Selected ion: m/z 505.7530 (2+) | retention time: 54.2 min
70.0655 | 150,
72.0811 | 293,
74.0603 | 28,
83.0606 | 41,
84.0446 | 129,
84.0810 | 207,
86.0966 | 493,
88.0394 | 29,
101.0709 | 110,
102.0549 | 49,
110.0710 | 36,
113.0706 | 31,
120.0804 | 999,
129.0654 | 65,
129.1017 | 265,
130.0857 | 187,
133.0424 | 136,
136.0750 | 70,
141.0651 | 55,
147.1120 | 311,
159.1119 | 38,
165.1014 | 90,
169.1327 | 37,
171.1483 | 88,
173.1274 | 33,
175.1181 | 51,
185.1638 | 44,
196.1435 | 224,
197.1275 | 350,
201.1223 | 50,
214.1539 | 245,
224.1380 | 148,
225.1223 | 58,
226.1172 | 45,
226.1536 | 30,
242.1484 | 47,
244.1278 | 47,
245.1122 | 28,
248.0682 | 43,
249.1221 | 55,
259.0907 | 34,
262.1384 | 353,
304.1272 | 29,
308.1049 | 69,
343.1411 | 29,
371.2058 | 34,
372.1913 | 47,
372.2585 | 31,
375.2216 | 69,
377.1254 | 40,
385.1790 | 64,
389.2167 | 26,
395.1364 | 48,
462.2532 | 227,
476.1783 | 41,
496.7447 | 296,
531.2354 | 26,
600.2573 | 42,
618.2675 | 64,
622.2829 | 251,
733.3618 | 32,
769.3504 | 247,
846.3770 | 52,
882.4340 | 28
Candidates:
  QLFC[+57.0215]SIDK	0.99
Modifications: carbamidomethylation on C4 | Share of listed intensity explained: 73% | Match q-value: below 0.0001 | Observed mass: 1009.491 Da
Annotation:
- 84.0446: immonium Q-NH3
- 84.0810: immonium K-NH3
- 86.0966: immonium L/I
- 88.0394: immonium D
- 101.0709: a1+
- 120.0804: immonium F
- 129.1017: y1-H2O+
- 130.0857: y1-NH3+
- 133.0424: immonium C(cam)
- 147.1120: y1+
- 173.1274: int. SI-CO
- 201.1223: int. SI
- 214.1539: a2+
- 224.1380: b2-H2O+
- 225.1223: b2-NH3+
- 242.1484: b2+
- 244.1278: y2-H2O+
- 245.1122: y2-NH3+
- 248.0682: int. C[+57.0215]S
- 262.1384: y2+
- 308.1049: int. FC[+57.0215]
- 371.2058: b3-H2O+
- 372.1913: b3-NH3+
- 375.2216: y3+
- 377.1254: int. FC[+57.0215]S-H2O
- 385.1790: y6++
- 389.2167: b3+
- 395.1364: int. FC[+57.0215]S
- 462.2532: y4+
- 476.1783: int. C[+57.0215]SID
- 496.7447: prec-H2O++
- 531.2354: b4-H2O+
- 618.2675: b5-H2O+
- 622.2829: y5+
- 769.3504: y6+
- 846.3770: b7-H2O+
- 882.4340: y7+

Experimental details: The origin of the sample is Sparus aurata. Conditions of this sample: material: skin mucus; treatment: hypoxia. The sample was digested using trypsin. Which instrument? Q Exactive.